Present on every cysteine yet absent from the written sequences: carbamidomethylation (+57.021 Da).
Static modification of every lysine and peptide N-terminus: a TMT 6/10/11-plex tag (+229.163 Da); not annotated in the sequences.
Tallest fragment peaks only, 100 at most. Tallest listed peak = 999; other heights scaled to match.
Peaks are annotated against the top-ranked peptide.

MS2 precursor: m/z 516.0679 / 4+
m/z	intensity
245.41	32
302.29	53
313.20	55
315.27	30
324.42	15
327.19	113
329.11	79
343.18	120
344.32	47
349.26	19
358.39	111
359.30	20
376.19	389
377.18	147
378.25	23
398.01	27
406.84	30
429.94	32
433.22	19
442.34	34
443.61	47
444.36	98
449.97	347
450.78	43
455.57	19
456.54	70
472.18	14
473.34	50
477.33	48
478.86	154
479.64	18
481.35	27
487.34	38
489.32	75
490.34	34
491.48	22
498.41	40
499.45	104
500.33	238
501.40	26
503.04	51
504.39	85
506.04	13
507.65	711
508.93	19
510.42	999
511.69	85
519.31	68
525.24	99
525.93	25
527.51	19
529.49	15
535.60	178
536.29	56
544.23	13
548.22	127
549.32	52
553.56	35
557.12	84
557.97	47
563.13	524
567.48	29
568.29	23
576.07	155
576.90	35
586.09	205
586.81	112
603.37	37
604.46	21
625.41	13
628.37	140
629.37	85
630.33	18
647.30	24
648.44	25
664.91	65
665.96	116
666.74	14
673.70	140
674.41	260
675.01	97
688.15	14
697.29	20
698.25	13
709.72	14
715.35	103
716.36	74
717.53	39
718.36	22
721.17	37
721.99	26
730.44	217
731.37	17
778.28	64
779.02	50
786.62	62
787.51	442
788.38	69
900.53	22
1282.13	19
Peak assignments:
- b1, 329.11
- y1, 376.19
- b2, 442.34
- y10+++, 449.97
- y11+++, 478.86
- b3-H2O, 481.35
- y2, 489.32
- b3, 499.45
- precursor-H2O++++, 511.69
- y8++, 576.07
- y3, 603.37
- b4, 628.37
- y10++, 674.41
- b5, 715.35
Candidate sequences:
1. VLGESPVPHTVLNLK	very high, 99%
Chemical formula: C89[13C]8H163N21[15N]2O25; Monoisotopic mass: 2060.2400 Da; Precursor mass error: +1.2 ppm; Explained intensity: 22%; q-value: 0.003; Order taken from the database: P6-V7, P8-L12

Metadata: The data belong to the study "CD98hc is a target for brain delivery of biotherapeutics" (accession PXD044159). Taxonomy: Homo sapiens. Cleaved with trypsin. Precursors were fragmented using CID; instrument: Orbitrap Fusion. Fragments were measured at unit resolution, so match them within 0.5 m/z.